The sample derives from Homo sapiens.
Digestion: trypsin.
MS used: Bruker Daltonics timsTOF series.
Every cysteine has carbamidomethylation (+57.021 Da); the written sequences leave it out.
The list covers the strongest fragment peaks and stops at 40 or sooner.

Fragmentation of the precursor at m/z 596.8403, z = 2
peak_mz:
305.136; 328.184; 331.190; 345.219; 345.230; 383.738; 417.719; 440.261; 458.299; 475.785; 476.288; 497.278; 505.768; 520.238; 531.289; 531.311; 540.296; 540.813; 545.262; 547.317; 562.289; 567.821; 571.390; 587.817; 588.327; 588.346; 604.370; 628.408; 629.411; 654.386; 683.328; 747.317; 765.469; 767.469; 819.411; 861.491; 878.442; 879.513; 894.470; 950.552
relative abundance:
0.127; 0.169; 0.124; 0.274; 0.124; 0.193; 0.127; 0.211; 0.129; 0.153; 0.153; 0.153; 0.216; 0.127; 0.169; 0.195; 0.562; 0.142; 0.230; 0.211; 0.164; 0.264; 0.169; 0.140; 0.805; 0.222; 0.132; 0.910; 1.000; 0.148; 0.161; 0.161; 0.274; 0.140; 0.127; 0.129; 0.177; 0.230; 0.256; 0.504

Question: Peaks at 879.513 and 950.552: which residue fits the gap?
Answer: The step is 71.039; alanine (A) has residue mass 71.037 and matches it.

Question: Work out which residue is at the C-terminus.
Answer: R (arginine).

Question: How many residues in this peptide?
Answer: The peptide has 11 residues.

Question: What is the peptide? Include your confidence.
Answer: LEANHGLLVAR
Estimated probability: 0.99

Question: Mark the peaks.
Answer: 345.230: y3; 440.261: y8^2; 475.785: y9^2; 476.288: y9^2 M+1; 531.289: y10-H2O^2; 540.296: y10^2; 571.390: y5; 588.327: precursor-NH3^2; 628.408: y6; 765.469: y7; 879.513: y8; 950.552: y9

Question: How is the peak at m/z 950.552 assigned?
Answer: The ion at m/z 950.552 is y9, corresponding to the last 9 residues (ANHGLLVAR), charge 1+.

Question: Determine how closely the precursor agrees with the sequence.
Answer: m/z (calc) = 596.8435; error = -5.3 ppm.